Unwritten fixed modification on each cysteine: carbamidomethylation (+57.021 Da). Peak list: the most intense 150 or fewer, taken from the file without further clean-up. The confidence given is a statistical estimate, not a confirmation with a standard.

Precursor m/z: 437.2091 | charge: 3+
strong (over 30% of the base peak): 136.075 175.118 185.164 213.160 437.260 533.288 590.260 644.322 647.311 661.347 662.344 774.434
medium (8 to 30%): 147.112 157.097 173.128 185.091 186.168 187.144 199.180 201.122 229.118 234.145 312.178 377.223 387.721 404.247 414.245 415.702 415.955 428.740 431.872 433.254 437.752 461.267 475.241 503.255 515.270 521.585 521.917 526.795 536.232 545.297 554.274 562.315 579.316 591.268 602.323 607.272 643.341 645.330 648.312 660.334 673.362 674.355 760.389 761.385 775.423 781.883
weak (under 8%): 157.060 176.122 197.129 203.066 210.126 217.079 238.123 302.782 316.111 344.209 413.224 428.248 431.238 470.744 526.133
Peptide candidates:
  KYDEALDYHR | high, 90%
Modifications: none
Formula: C58H84N16O19
Share of listed intensity explained: 14%
Bonds covered: 6 of 9
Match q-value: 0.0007
Observed mass: 1308.605 Da
Labelled peaks:
175.118  y1
312.178  y2
475.241  y3
238.123  y3 2+
590.260  y4
536.232  b4
607.272  b5
136.075  immonium Y
176.122  y1 isotope
591.268  y4 isotope

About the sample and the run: Sample origin: Cricetulus griseus. The digest was prepared with trypsin. Instrument: Orbitrap Eclipse, HCD.